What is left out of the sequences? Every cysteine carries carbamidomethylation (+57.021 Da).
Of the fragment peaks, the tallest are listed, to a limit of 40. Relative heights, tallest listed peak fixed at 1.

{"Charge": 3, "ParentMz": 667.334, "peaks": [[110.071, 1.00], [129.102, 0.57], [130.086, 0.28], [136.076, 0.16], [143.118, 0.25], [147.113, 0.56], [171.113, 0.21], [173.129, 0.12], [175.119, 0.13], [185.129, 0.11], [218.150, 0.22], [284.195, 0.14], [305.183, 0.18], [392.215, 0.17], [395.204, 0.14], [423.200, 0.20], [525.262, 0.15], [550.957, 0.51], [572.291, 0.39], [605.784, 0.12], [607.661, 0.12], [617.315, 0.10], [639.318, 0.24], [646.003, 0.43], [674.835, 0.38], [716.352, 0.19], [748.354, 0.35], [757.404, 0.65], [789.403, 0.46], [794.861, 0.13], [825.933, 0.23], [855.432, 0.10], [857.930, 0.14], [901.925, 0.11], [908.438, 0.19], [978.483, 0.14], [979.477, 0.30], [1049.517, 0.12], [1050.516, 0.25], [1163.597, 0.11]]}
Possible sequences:
1. DGLHGIQRGDIDAM[Oxidation]ISSAK (confidence 99%)
Mods: oxidation on M14
Monoisotopic mass: 1998.9793 Da
Bonds covered: 10 of 18
Protein: Laminin subunit alpha-3 (LAMA3, Q16787)
Measured neutral mass: 1998.980 Da
Peak assignments: imm H 110.071, y1-H2O 129.102, y1-NH3 130.086, int. GL-CO 143.118, y1 147.113, int. GL 171.113, y2 218.150, y3 305.183, y4 392.215, a4 395.204, b4 423.200, b10++ 525.262, y16+++ 572.291, b12++ 639.318, parent-CH4SO+++ 646.003, b13++ 674.835, b14++ 748.354, y15-CH4SO++ 757.404, y15++ 789.403, y16-CH4SO++ 825.933, y16++ 857.930, b10 1049.517

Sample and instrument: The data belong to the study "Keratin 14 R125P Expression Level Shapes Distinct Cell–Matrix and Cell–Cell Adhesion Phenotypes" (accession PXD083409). Species of origin: Homo sapiens. The sample: material: integrin adhesion complexes from keratinocytes; time: 72 h culture; extract: DTBP-crosslinked integrin adhesion complex isolation, in-gel trypsin digestion. The proteins were cleaved with trypsin. Source instrument: Q Exactive HF.